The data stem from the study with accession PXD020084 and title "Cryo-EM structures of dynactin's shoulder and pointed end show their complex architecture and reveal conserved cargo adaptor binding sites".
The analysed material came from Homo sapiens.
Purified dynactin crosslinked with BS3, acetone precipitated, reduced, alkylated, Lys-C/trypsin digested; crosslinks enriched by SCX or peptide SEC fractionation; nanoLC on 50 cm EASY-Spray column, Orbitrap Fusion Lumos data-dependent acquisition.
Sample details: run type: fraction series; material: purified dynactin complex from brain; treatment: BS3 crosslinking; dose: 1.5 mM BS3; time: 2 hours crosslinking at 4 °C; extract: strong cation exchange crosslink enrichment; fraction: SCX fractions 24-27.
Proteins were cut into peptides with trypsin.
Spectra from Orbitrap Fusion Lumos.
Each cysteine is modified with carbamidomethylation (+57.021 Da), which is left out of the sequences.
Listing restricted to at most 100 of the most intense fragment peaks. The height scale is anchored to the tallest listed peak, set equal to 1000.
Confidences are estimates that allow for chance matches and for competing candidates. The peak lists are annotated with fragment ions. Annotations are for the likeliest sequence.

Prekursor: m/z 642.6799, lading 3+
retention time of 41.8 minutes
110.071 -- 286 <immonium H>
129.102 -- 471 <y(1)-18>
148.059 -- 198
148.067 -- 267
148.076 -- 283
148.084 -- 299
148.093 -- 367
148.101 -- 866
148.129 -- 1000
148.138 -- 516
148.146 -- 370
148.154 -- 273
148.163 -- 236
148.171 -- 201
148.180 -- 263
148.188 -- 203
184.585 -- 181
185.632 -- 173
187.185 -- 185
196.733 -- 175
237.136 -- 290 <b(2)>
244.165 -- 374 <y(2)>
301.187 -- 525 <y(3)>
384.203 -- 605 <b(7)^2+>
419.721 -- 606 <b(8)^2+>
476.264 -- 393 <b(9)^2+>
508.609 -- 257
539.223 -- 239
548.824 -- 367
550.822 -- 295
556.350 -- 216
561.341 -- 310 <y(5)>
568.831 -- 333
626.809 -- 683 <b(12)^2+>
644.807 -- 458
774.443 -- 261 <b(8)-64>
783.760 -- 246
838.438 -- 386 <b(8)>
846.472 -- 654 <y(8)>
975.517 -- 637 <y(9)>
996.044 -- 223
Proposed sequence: HVRVM[+15.9949]AGALEGDIFIGPK, 99%
Mods: oxidation on M5 | Cleavages seen: 9 of 17 | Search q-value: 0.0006 | Protein: Alpha-centractin (ACTR1A, P61163) | Organism: Homo sapiens | Precursor neutral mass: 1925.018 Da | Order not fixed by the main ion series: H1-V2, R3-G7, G11-D12, F14-I15, P17-K18